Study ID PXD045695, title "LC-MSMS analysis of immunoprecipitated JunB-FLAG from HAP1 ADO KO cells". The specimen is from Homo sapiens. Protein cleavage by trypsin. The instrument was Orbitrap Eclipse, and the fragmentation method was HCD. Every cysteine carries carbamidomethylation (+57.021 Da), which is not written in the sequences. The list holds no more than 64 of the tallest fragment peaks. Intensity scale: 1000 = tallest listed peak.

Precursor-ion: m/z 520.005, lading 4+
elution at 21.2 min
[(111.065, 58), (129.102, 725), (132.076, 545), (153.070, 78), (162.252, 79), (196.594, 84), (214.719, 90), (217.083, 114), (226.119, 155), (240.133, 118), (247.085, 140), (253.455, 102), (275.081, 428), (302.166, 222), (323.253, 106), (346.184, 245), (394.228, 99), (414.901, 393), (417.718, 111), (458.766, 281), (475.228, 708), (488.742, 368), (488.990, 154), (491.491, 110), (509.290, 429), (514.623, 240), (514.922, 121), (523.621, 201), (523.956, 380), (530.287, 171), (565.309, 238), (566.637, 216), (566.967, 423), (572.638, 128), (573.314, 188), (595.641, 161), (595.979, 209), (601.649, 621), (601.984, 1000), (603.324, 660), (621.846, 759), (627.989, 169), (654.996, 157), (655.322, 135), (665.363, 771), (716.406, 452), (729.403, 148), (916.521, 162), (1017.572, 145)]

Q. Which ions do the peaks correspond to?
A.
346.184  y3 +GNR
475.228  y4 +E
603.324  y5 +K
302.166  y5^2+
716.406  y6 +L
916.521  y8 +SI
458.766  y8^2+
1017.572  y9 +T
509.290  y9^2+
573.314  y10^2+ +Q
621.846  y11^2+ +P
414.901  y11^3+
665.363  y12^2+ +S
729.403  y13^2+ +K
572.638  y15^3+ +EE
601.649  y16^3+ +S
654.996  y17^3+ +C
275.081  b2 +NC
247.085  a2
217.083  int SE
226.119  int PQ
601.984  y16^3+ iso1

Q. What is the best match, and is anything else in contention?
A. NCSEEKSPQTSILKEGNR (0.99)

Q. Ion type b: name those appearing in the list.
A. b2.

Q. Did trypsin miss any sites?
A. Cleavage was missed after K6 and K14, for a total of 2.

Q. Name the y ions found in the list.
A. y3, y4, y5, y6, y8, y9, y10, y11, y12, y13, y15, y16 and y17.